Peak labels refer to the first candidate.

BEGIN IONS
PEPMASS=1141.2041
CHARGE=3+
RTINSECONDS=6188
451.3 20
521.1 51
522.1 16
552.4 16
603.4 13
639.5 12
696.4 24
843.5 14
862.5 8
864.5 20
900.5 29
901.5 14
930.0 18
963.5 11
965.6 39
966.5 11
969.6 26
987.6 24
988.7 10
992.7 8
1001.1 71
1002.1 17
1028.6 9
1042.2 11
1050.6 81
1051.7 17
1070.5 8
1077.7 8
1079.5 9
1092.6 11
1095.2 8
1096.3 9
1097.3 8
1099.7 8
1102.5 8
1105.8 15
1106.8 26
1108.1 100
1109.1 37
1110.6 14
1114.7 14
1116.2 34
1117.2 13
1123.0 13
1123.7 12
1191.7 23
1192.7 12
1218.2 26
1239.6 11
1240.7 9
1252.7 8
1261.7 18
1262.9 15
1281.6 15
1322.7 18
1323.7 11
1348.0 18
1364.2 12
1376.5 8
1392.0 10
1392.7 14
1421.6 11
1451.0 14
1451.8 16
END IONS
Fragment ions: 1050.6: b16^2+ | 1001.1: b15^2+ | 965.6: b14^2+ | 1116.2: b17^2+ | 900.5: y6 | 969.6: y7-H2O | 1218.2: b19^2+ | 987.6: y7 | 696.4: y4 | 1191.7: y9 | 451.3: y1 | 1322.7: y10 | 1261.7: b20^2+ | 930.0: b13^2+ | 552.4: y2 | 1110.6: b7 | 901.5: y6 M+1 | 843.5: y5 | 639.5: y3 | 1192.7: y9 M+1 | 1323.7: y10 M+1 | 1239.6: b8 | 963.5: b6 | 1392.0: b23^2+ | 988.7: y7 M+1 | 1240.7: b8 M+1 | 862.5: b5 | 1252.7: b20-H2O^2+
Candidates, best first:
1. (tmtpro)-AEEDLTFEEDDEMAAVMGFSGFGSTK(tmtpro) | firm, 99%
Precursor error: +0.9 ppm | Matched intensity: 50% | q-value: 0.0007 | Protein's organism: Homo sapiens | Measured neutral mass: 3420.590 Da | Order taken from the database: A1-L5, E9-M13, G18-F19

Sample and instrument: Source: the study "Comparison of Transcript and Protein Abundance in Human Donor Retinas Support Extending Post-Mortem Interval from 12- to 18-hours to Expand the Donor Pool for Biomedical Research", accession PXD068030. Taxonomy: Homo sapiens. Conditions of this sample: material: retina (macular punch inferior to fovea); mixed in multiplex: post-mortem interval 12 h and 18 h, 7 donors; fraction: high pH fraction 22% acetonitrile. Proteins were cut into peptides with trypsin. Acquired on Orbitrap Eclipse with CID. Fragment tolerance: 0.5 m/z.